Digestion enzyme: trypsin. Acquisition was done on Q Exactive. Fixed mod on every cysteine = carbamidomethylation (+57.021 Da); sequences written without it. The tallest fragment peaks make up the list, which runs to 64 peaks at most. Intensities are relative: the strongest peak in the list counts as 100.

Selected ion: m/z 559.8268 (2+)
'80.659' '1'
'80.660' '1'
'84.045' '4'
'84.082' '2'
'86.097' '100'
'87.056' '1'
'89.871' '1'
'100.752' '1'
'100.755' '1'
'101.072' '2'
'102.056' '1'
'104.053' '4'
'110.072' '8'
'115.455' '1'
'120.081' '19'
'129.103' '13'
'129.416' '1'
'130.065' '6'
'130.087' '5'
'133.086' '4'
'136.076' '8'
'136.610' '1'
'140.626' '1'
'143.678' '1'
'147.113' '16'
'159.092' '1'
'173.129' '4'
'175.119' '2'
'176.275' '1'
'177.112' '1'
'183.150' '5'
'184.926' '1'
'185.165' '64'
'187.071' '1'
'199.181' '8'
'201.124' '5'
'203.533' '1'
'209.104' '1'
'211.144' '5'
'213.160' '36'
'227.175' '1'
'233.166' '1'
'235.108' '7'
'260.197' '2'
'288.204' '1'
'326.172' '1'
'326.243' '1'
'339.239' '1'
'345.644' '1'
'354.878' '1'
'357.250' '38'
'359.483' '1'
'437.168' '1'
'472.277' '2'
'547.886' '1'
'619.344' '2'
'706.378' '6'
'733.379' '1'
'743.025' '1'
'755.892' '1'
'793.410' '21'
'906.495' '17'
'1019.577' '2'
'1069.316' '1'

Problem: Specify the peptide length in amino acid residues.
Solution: A total of 10 residues.

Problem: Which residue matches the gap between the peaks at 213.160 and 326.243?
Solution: The peaks are 113.083 apart, matching leucine or isoleucine (L/I) with residue mass 113.084.

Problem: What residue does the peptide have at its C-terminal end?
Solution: It is lysine (K).

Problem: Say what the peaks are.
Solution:
ion	m/z
immonium L/I	86.10
a2	185.17
y3	357.25
b2	213.16
y7	793.41
immonium F	120.08
y8	906.50
y1	147.11
y1-H2O	129.10
int LL-CO	199.18
int SF	235.11
y6	706.38
int PL	211.14
int LS	201.12
int PL-CO	183.15
y1-NH3	130.09
int LS-CO	173.13
y4	472.28
immonium K-NH3	84.08
y2	260.20
y5	619.34
y9	1019.58
b3	326.24
int LL	227.18
y3-H2O	339.24
int DPL	326.17
int SSFD	437.17

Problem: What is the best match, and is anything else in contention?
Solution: VLLSSFDPLK - 0.99

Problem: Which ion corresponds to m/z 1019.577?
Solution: m/z 1019.577 is y9: the last 9 residues (LLSSFDPLK), charge 1+.

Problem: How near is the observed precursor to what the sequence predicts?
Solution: Referenced to the computed m/z of 559.8264, the error is +0.7 ppm.

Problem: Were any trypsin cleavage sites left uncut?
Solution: No missed sites.

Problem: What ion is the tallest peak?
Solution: m/z 86.097: immonium L/I, the immonium ion of leucine or isoleucine.